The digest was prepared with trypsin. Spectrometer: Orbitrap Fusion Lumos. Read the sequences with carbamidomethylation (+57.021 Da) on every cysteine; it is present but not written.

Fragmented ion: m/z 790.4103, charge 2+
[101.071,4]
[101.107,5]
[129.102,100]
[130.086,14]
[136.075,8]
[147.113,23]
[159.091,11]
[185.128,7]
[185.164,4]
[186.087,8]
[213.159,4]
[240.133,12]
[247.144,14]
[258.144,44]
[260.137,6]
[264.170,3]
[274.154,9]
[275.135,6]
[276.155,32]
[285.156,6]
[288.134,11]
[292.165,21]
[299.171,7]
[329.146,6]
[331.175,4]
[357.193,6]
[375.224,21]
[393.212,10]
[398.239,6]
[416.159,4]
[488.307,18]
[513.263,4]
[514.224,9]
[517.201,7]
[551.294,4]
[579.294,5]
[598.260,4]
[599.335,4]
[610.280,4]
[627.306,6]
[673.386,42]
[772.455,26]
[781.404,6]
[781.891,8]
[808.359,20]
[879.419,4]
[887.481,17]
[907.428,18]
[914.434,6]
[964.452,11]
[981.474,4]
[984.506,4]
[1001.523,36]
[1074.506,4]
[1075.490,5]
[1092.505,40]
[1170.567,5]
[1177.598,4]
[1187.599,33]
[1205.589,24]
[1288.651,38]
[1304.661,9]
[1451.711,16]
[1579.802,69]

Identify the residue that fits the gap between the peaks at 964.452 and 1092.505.
The residue mass of glutamine (Q) is 128.059, which matches the gap of 128.053.

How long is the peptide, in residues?
13 residues.

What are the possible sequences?
KYTWNDVGQLVEK, probability 99%

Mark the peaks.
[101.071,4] imm Q
[101.107,5] a1
[129.102,100] y1-H2O
[130.086,14] y1-NH3
[136.075,8] imm Y
[147.113,23] y1
[159.091,11] imm W
[185.128,7] unknown
[185.164,4] internal LV-CO
[186.087,8] internal GQ
[213.159,4] internal LV
[240.133,12] unknown
[247.144,14] unknown
[258.144,44] y2-H2O
[260.137,6] internal TW-CO
[264.170,3] a2
[274.154,9] b2-H2O
[275.135,6] b2-NH3
[276.155,32] y2
[285.156,6] internal VGQ
[288.134,11] internal TW
[292.165,21] b2
[299.171,7] internal GQL
[329.146,6] internal NDV
[331.175,4] unknown
[357.193,6] unknown
[375.224,21] y3
[393.212,10] b3
[398.239,6] internal VGQL
[416.159,4] internal WND
[488.307,18] y4
[513.263,4] unknown
[514.224,9] unknown
[517.201,7] internal TWND
[551.294,4] a4
[579.294,5] b4
[598.260,4] unknown
[599.335,4] y5-NH3
[610.280,4] unknown
[627.306,6] unknown
[673.386,42] y6
[772.455,26] y7
[781.404,6] parent-H2O++
[781.891,8] parent-NH3++
[808.359,20] b6
[879.419,4] unknown
[887.481,17] y8
[907.428,18] b7
[914.434,6] unknown
[964.452,11] b8
[981.474,4] unknown
[984.506,4] y9-NH3
[1001.523,36] y9
[1074.506,4] b9-H2O
[1075.490,5] b9-NH3
[1092.505,40] b9
[1170.567,5] y10-NH3
[1177.598,4] a10
[1187.599,33] y10
[1205.589,24] b10
[1288.651,38] y11
[1304.661,9] b11
[1451.711,16] y12
[1579.802,69] parent

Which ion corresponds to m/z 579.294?
Ion b4 is the peak at m/z 579.294: the first 4 residues (KYTW), charge 1+.

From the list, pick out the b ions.
b2, b3, b4, b6, b7, b8, b9, b10 and b11.

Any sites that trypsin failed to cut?
1 in total, after K1.